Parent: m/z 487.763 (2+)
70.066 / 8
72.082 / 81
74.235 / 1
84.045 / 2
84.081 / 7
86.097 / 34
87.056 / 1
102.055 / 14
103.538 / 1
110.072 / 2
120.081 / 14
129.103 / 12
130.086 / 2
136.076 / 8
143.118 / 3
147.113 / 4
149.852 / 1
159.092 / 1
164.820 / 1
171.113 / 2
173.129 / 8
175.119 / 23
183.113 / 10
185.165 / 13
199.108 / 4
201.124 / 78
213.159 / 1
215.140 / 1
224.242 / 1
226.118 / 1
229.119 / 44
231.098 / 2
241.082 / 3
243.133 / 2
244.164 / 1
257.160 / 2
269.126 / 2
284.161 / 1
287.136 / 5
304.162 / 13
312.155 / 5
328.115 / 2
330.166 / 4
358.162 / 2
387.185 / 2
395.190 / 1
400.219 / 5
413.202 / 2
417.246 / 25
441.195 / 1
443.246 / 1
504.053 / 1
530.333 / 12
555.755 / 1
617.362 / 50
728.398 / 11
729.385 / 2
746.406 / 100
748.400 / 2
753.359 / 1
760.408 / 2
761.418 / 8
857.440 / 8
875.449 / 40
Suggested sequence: VEESLLER [0.99]
PTMs: none | Chemical formula: C41H71N11O16 | Matched intensity: 79% | Bonds covered: 7 of 7 | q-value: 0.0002
What each peak is:
y6	746.41
imm. V	72.08
a2	201.12
y5	617.36
b2	229.12
y7	875.45
imm. L/I	86.10
y3	417.25
y1	175.12
imm. E	102.06
y2	304.16
y4	530.33
y6-H2O	728.40
y7-H2O	857.44
y3-NH3	400.22
y2-NH3	287.14
a3	330.17
imm. E-H2O	84.05
b3	358.16
internal LE	243.13
y6-NH3	729.39
internal LE-CO	215.14

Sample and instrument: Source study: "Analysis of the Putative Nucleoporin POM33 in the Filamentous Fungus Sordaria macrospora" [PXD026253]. Sample source (organism): Sordaria macrospora. The sample: material: mycelium; medium: biomalt maize medium (BMM), liquid; time: 3 days growth; extract: anti-TagRFP-T pulldown, in-gel tryptic digest. Cleaved with trypsin. The instrument in this experiment was Q Exactive HF. Where isotope peaks gave a fragment's charge, it was converted to its singly charged m/z.